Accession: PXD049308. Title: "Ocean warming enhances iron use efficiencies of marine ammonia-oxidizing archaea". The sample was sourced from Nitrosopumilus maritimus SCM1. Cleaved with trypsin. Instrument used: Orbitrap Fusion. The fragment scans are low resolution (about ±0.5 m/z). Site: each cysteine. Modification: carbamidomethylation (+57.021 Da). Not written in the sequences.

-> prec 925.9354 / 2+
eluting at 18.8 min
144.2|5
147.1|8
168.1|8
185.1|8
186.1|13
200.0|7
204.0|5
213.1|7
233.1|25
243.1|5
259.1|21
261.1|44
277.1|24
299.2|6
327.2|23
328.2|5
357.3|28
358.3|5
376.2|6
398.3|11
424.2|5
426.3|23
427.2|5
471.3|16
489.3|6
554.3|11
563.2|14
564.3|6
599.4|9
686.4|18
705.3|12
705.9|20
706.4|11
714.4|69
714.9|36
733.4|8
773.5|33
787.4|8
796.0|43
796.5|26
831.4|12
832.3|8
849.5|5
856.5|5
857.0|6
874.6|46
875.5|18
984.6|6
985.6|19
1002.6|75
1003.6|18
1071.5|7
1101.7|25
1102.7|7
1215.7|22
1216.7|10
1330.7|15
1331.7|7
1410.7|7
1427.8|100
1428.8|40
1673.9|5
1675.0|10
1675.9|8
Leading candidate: EMYPDNVQTSSQNPLK (0.99)
Modifications: none | Elemental formula: C78H123N21O29S | Matched intensity: 67% | Cleavages seen: 13 of 15 | Organism: Nitrosopumilus maritimus | Observed mass: 1849.856 Da | Residues whose order the peaks leave open: E1-M2, P14-L15
Peak labels: [(147.1, "y1 +K"), (357.3, "y3 +PL"), (471.3, "y4 +N"), (599.4, "y5 +Q"), (686.4, "y6 +S"), (773.5, "y7 +S"), (874.6, "y8 +T"), (1002.6, "y9 +Q"), (1101.7, "y10 +V"), (1215.7, "y11 +N"), (1330.7, "y12 +D"), (1427.8, "y13 +P"), (714.4, "y13^2"), (796.0, "y14^2 +Y"), (261.1, "b2 +EM"), (424.2, "b3 +Y"), (849.5, "b7"), (856.5, "y8-H2O"), (984.6, "y9-H2O"), (985.6, "y9-NH3"), (1410.7, "y13-NH3"), (243.1, "b2-H2O"), (733.4, "b6-NH3"), (831.4, "b7-H2O"), (233.1, "a2"), (358.3, "y3 isotope"), (875.5, "y8 isotope"), (1003.6, "y9 isotope"), (1102.7, "y10 isotope"), (1216.7, "y11 isotope"), (1331.7, "y12 isotope"), (1428.8, "y13 isotope")]